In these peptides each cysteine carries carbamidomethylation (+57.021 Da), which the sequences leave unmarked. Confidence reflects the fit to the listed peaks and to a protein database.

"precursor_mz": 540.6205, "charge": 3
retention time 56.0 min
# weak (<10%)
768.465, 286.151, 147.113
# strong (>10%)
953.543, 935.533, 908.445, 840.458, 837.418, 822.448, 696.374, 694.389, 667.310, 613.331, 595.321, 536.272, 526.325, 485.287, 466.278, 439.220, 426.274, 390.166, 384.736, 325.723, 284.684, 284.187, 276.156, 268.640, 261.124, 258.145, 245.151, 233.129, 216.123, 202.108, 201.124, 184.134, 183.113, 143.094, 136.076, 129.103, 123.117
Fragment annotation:
* 536.272 = y4
* 595.321 = b5-H2O
* 822.448 = b8-H2O
* 667.310 = y5
* 840.458 = b8
* 201.124 = a2
* 276.156 = y2
* 390.166 = internal PYE
* 837.418 = y7
* 694.389 = b6-H2O
* 935.533 = b9-H2O
* 261.124 = internal PY
* 439.220 = y3
* 233.129 = internal PY-CO
* 258.145 = y2-H2O
* 466.278 = b4-H2O
* 953.543 = b9
* 696.374 = y12^2
* 136.076 = imm(Y)
* 129.103 = y1-H2O
* 613.331 = b5
* 268.640 = y4^2
* 147.113 = y1
* 286.151 = internal RE
ID: EVVREVAGLMPYEK
Assignment confidence: 0.99
Formula: C72H118N18O22S
Share of listed intensity explained: 57%
Backbone bonds with an ion: 9 of 13
Precursor neutral mass: 1618.840 Da
Residues whose order the peaks leave open: E1-V2, V3-E5, V6-A7

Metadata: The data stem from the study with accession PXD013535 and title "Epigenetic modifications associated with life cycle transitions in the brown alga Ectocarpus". The sample derives from Ectocarpus siliculosus. Recorded for this sample: strain: Ec32; material: histones from isolated nuclei; extract: acid-extracted histones, SDS-PAGE gel band, protease digest. Digested with trypsin. Mass spectrometer: Q Exactive HF-X. Fragmentation method: HCD.